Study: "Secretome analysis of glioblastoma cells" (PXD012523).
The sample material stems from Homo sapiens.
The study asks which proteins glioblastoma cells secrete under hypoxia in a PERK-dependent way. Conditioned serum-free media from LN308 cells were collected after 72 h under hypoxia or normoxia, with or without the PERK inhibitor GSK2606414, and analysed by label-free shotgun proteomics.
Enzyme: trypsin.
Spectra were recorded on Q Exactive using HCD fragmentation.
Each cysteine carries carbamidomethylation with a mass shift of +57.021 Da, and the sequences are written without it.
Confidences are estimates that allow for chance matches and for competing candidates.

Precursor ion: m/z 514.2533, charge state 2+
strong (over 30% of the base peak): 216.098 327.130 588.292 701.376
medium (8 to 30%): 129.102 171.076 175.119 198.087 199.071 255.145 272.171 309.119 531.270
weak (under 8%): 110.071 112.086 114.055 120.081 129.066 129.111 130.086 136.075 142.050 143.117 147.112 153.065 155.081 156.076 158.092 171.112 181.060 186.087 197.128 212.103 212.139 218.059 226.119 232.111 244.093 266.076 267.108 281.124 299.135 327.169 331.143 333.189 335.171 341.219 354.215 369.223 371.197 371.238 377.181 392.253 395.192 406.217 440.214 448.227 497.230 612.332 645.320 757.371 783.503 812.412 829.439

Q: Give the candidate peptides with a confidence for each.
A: [+26.0157]-DGQIGCVPR
Chance of being right: 0.85

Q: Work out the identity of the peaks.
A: 112.086: imm. R-17; 114.055: a1; 142.050: b1; 143.117: internal IG-28; 158.092: y1-17; 171.076: a2; 171.112: internal IG; 175.119: y1; 181.060: b2-18; 186.087: internal GQ; 197.128: internal VP; 199.071: b2; 218.059: internal GC; 255.145: y2-17; 272.171: y2; 299.135: a3; 309.119: b3-18; 327.130: b3; 331.143: internal IGC; 354.215: y3-17; 371.238: y3; 440.214: b4; 497.230: b5; 531.270: y4; 588.292: y5; 701.376: y6; 812.412: y7-17; 829.439: y7

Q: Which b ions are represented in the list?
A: b1, b2, b3, b4 and b5.

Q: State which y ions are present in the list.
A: y1, y2, y3, y4, y5, y6 and y7.

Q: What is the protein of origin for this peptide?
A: CCN family member 3 (CCN3, P48745), residues 135 to 143.

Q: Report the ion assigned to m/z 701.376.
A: m/z 701.376 is identified as y6, representing the last 6 residues (IGCVPR), charge 1+.